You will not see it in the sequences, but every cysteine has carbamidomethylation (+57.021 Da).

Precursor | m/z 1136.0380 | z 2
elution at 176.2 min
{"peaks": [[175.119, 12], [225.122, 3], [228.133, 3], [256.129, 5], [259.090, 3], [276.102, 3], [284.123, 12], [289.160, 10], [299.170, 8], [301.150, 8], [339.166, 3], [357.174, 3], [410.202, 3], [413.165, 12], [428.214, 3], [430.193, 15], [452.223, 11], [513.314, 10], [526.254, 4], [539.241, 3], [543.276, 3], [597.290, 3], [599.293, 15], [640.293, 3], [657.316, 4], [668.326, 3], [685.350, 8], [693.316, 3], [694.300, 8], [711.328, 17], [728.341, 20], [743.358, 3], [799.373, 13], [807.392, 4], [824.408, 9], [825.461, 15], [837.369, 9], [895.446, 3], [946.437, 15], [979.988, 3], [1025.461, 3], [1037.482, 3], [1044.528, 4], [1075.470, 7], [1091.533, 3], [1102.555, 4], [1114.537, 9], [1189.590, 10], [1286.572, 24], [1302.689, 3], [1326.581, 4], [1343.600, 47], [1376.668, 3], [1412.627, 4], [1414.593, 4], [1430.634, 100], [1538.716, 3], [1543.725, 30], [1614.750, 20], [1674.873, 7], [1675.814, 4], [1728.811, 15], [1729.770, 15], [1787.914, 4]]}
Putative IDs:
#1 [Carbamyl]-KEELNAISGPNEFAEFYNR (confidence 0.99)
Chemical formula: C100H147N27O34 | Monoisotopic mass: 2270.0604 Da | Intensity explained: 73% | From protein: Splicing factor 3A subunit 3 (SF3A3, Q12874) | Protein's organism: Homo sapiens | Residues whose order the peaks leave open: K1-E2, A6-I7, P10-N11
Labelled peaks: 175.119 [y1]; 289.160 [y2]; 452.223 [y3]; 599.293 [y4]; 728.341 [y5]; 799.373 [y6]; 946.437 [y7]; 1075.470 [y8]; 1286.572 [y10]; 1343.600 [y11]; 1430.634 [y12]; 1614.750 [y14]; 1728.811 [y15]; 301.150 [b2]; 430.193 [b3]; 543.276 [b4]; 657.316 [b5]; 1543.725 [b14]; 1326.581 [y11-17]; 1412.627 [y12-18]; 284.123 [b2-17]; 413.165 [b3-17]; 526.254 [b4-17]; 640.293 [b5-17]; 711.328 [b6-17]; 824.408 [b7-17]; 228.133 [int. LN]; 259.090 [int. EE]; 299.170 [int. LNA]; 339.166 [int. ELN-18]; 357.174 [int. ELN]; 428.214 [int. ELNA]

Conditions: Sample origin: Homo sapiens. Sample conditions: strain: LoVo. The enzyme used for digestion was trypsin. Peptides were fragmented with HCD.